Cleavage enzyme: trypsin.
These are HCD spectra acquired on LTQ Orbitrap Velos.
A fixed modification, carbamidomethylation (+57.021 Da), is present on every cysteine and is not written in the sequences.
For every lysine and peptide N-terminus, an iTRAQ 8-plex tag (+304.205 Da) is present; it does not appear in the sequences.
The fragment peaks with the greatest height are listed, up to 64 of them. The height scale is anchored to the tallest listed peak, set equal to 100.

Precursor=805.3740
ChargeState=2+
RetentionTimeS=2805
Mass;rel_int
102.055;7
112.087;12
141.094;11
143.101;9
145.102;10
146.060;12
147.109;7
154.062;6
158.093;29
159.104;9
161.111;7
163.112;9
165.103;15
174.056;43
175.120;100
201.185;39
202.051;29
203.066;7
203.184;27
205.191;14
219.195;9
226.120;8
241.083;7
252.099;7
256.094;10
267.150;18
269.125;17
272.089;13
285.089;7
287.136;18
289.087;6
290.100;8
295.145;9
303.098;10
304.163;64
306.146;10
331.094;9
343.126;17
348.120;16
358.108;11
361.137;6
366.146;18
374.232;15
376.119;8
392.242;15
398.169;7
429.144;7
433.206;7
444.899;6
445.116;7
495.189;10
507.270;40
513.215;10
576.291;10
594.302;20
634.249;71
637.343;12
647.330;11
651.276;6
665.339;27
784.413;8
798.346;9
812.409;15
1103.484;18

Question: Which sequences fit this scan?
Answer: SDSAFFW[+31.9898]EER [90%]

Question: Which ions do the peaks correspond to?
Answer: 102.06 [E immonium], 112.09 [R-NH3 immonium], 158.09 [y1-NH3], 175.12 [y1], 203.07 [internal-DS], 267.15 [internal-FF-CO], 287.14 [y2-NH3], 295.15 [internal-FF], 304.16 [y2], 306.15 [internal-SAF], 348.12 [internal-W[+31.9898]E], 366.15 [internal-FW[+31.9898]], 392.24 [b1], 433.21 [y3], 495.19 [internal-FW[+31.9898]E], 507.27 [b2], 513.22 [internal-FFW[+31.9898]], 576.29 [b3-H2O], 594.30 [b3], 634.25 [y4-NH3], 637.34 [a4], 647.33 [b4-H2O], 651.28 [y4], 665.34 [b4], 784.41 [a5], 798.35 [y5], 812.41 [b5], 1103.48 [y8]

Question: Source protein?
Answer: Rho-associated protein kinase 1 (Rock1, Q63644, Rattus norvegicus), residues 116 to 125 (other genes whose proteins hold it: 1).

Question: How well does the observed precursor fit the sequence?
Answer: Calculated m/z: 805.3754; error: -1.8 ppm.

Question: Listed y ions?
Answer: y1, y2, y3, y4, y5 and y8.

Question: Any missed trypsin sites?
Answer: No site was missed.